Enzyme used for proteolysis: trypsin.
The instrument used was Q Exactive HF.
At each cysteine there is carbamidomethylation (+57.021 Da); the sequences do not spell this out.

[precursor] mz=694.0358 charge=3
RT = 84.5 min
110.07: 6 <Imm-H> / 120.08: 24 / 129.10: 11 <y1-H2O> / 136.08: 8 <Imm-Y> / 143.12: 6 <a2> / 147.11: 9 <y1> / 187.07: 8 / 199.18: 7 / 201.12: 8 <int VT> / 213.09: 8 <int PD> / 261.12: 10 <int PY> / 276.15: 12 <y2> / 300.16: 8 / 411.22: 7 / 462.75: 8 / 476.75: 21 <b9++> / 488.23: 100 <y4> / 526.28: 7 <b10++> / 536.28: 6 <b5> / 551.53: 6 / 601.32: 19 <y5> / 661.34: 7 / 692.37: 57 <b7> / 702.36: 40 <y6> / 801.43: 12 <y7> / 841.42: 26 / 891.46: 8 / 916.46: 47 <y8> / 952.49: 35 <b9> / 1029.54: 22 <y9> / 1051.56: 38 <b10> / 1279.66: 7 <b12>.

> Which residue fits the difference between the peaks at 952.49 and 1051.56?
The match is valine (V): gap 99.07, residue mass 99.07.

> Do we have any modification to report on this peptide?
Yes, list deamidation on N12.

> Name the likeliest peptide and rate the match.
{"GIDIHGVPYVIN(deam)VTLPDEK": "99%"}

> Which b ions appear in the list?
b5, b7, b9, b10 and b12.

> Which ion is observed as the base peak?
The m/z 488.23 peak is y4, meaning the last 4 residues (PDEK), charge 1+.